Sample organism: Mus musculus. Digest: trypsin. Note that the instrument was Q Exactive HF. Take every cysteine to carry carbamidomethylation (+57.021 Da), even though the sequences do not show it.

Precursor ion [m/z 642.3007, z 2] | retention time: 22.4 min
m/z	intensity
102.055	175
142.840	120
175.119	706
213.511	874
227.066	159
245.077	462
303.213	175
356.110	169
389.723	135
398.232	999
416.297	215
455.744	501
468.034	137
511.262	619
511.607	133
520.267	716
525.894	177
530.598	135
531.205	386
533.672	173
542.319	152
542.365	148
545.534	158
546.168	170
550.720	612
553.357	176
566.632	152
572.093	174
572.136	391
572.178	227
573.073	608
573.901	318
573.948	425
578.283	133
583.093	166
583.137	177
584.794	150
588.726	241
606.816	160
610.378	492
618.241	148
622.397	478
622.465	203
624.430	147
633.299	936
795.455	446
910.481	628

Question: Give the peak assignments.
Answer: 175.119 (y_1), 303.213 (y_2), 416.297 (y_3), 553.357 (y_4), 610.378 (y_5), 795.455 (y_7), 398.232 (y_7^2), 910.481 (y_8), 455.744 (y_8^2), 520.267 (y_9^2), 245.077 (b_2), 546.168 (b_5), 389.723 (y_7-NH3^2), 511.262 (y_9-H2O^2), 227.066 (b_2-H2O), 356.110 (b_3-H2O), 102.055 (a_1), 633.299 (parent-H2O^2)

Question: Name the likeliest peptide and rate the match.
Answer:
1) EDEN[+0.9840]GQGHLKR: very strong, 99%

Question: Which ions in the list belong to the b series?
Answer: b2 and b5.

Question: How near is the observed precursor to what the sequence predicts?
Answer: m/z calculated: 642.3024. Resulting error: -2.6 ppm.